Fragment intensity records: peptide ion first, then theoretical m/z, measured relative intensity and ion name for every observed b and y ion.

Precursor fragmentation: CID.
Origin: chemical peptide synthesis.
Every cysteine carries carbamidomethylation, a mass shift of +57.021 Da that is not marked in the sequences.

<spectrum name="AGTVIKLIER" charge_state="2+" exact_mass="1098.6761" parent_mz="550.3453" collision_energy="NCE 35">
<mz_values>175.119 230.114 285.684 304.162 329.182 342.226 386.258 417.246 435.792 442.266 463.289 486.316 514.827 530.330 570.361 658.425 683.445 771.509 796.529 870.577 925.572 971.625</mz_values>
<intensity_values>10 10 1 9 21 2 8 24 27 12 1 35 21 69 3 100 13 92 9 10 18 1</intensity_values>
<ann>"y(1)" "b(3)" "b(6)++" "y(2)" "b(4)" "b(7)++" "y(6)++" "y(3)" "y(7)++" "b(5)" "b(9)++" "y(8)++" "y(9)++" "y(4)" "b(6)" "y(5)" "b(7)" "y(6)" "b(8)" "y(7)" "b(9)" "y(8)"</ann>
</spectrum>

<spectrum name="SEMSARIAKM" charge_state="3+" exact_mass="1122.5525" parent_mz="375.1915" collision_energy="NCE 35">
<mz_values>217.082 348.122 388.726 454.246 462.274 487.758 518.768</mz_values>
<intensity_values>14 1 8 100 1 4 4</intensity_values>
<ann>"b(2)" "b(3)" "y(7)++" "y(8)++" "y(4)" "b(9)++" "y(9)++"</ann>
</spectrum>

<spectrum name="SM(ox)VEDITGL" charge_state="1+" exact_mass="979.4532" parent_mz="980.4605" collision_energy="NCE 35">
<mz_values>334.143 403.255 463.186 518.282 578.213 647.325 691.297 746.393 792.344 849.366</mz_values>
<intensity_values>2 1 9 2 23 5 100 12 88 40</intensity_values>
<ann>"b(3)" "y(4)" "b(4)" "y(5)" "b(5)" "y(6)" "b(6)" "y(7)" "b(7)" "b(8)"</ann>
</spectrum>

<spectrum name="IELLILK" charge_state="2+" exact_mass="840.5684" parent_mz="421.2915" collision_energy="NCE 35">
<mz_values>147.113 243.134 243.686 260.197 356.218 373.281 469.302 486.365 582.386 599.449 695.470 728.492</mz_values>
<intensity_values>2 41 2 2 4 4 2 9 3 100 2 21</intensity_values>
<ann>"y(1)" "b(2)" "y(4)++" "y(2)" "b(3)" "y(3)" "b(4)" "y(4)" "b(5)" "y(5)" "b(6)" "y(6)"</ann>
</spectrum>

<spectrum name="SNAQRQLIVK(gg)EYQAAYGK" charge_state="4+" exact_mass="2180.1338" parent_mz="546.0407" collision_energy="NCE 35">
<mz_values>202.082 204.134 219.621 255.140 273.119 279.143 343.172 367.198 391.196 399.714 400.701 401.178 418.242 424.219 438.235 456.257 461.256 461.914 465.222 499.608 505.791 509.272 515.611 557.279 558.297 581.976 586.291 594.328 605.655 626.860 635.825 637.330 660.010 660.694 679.017 685.338 691.381 692.367 698.708 748.909 772.913 798.422 800.394 812.938 836.942 911.506 929.436 1010.574</mz_values>
<intensity_values>6 2 1 1 3 1 4 6 17 17 9 3 2 2 14 29 2 6 2 4 8 25 8 2 6 3 22 13 3 4 100 40 3 90 2 5 5 51 4 10 2 6 3 3 2 2 2 2</intensity_values>
<ann>"b(2)" "y(2)" "y(4)++" "y(5)++" "b(3)" "b(5)++" "b(6)++" "y(3)" "y(9)+++" "b(7)++" "y(7)++" "b(4)" "b(10)+++" "y(10)+++" "y(4)" "b(8)++" "b(11)+++" "y(11)+++" "y(8)++" "y(12)+++" "b(9)++" "y(5)" "b(12)+++" "b(5)" "b(13)+++" "b(14)+++" "y(9)++" "y(14)+++" "b(15)+++" "b(10)++" "y(10)++" "y(6)" "b(16)+++" "y(16)+++" "b(17)+++" "b(6)" "b(11)++" "y(11)++" "y(17)+++" "y(12)++" "b(12)++" "b(7)" "y(7)" "y(13)++" "b(13)++" "b(8)" "y(8)" "b(9)"</ann>
</spectrum>

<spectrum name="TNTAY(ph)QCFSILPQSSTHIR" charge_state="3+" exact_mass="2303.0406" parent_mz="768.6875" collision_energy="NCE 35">
<mz_values>288.203 317.146 388.183 425.262 463.246 519.788 526.310 576.330 613.342 619.846 631.212 693.380 700.374 759.271 828.432 837.425 919.302 925.485 958.940 994.458 1008.930 1038.569 1044.982 1065.472 1066.370 1151.653 1153.402 1238.685 1266.486 1379.570</mz_values>
<intensity_values>1 2 1 2 67 22 5 3 7 9 4 6 14 6 9 17 4 100 41 43 1 12 82 3 2 2 2 2 3 4</intensity_values>
<ann>"y(2)" "b(3)" "b(4)" "y(3)" "y(8)++" "y(9)++" "y(4)" "y(10)++" "y(5)" "y(11)++" "b(5)" "y(12)++" "y(6)" "b(6)" "y(7)" "y(14)++" "b(7)" "y(8)" "y(15)++" "y(16)++" "b(17)++" "y(9)" "y(17)++" "b(18)++" "b(8)" "y(10)" "b(9)" "y(11)" "b(10)" "b(11)"</ann>
</spectrum>

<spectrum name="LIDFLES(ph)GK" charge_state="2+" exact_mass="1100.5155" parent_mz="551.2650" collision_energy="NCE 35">
<mz_values>204.134 227.175 250.591 342.202 371.133 380.667 438.181 489.271 494.723 500.175 602.355 613.259 731.397 760.328 875.355 898.396 955.417 988.439</mz_values>
<intensity_values>1 27 2 13 8 4 13 15 99 13 8 13 5 15 100 1 4 4</intensity_values>
<ann>"y(2)" "b(2)" "y(4)++" "b(3)" "y(3)" "y(6)++" "y(7)++" "b(4)" "y(8)++" "y(4)" "b(5)" "y(5)" "b(6)" "y(6)" "y(7)" "b(7)" "b(8)" "y(8)"</ann>
</spectrum>

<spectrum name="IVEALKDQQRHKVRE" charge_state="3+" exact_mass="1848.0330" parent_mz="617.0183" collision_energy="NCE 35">
<mz_values>213.160 342.202 413.239 526.324 531.325 540.805 591.336 598.318 654.419 662.366 668.384 718.908 723.912 754.426 769.445 818.948 868.482</mz_values>
<intensity_values>3 1 3 2 2 35 2 11 1 18 2 17 1 33 7 100 10</intensity_values>
<ann>"b(2)" "b(3)" "b(4)" "b(5)" "y(4)" "y(8)++" "b(10)++" "y(9)++" "b(6)" "y(10)++" "y(5)" "y(11)++" "b(12)++" "y(12)++" "b(7)" "y(13)++" "y(14)++"</ann>
</spectrum>